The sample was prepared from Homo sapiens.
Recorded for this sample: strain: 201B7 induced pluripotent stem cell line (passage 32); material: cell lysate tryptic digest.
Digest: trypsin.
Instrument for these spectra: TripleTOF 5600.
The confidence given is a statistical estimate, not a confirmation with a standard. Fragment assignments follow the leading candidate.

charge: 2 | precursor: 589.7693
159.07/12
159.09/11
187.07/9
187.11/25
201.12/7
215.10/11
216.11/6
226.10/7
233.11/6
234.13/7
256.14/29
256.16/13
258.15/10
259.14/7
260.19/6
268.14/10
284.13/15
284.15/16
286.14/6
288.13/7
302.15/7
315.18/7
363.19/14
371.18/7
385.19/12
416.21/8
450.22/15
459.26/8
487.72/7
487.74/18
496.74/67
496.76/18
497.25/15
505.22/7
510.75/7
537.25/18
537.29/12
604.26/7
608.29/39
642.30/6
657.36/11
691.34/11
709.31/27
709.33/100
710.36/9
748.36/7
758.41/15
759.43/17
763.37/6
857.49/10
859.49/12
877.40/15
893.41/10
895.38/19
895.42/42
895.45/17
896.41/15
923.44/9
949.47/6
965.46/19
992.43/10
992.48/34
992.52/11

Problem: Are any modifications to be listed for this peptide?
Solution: No, nothing to report.

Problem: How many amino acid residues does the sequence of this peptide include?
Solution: 11 residues in total.

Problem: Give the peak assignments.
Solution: y3+ = 363.19; y4+ = 450.22; y5+ = 537.25; y6+ = 608.29; y7+ = 709.33; y8+ = 895.42; y9+ = 992.48; y9++ = 496.74; b2+ = 187.07; y2-H2O+ = 258.15; y8-H2O+ = 877.40; y9-H2O++ = 487.74; a2+ = 159.07; internal-PWT = 385.19; imm(W) = 159.09

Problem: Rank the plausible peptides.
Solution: DAPWTASSSEK, probability 99%

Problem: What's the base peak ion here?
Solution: m/z: 709.33 | Ion: y7+ | Description: the last 7 residues (TASSSEK), charge 1+

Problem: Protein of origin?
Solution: Vigilin (HDLBP, Q00341), residues 1230 to 1240.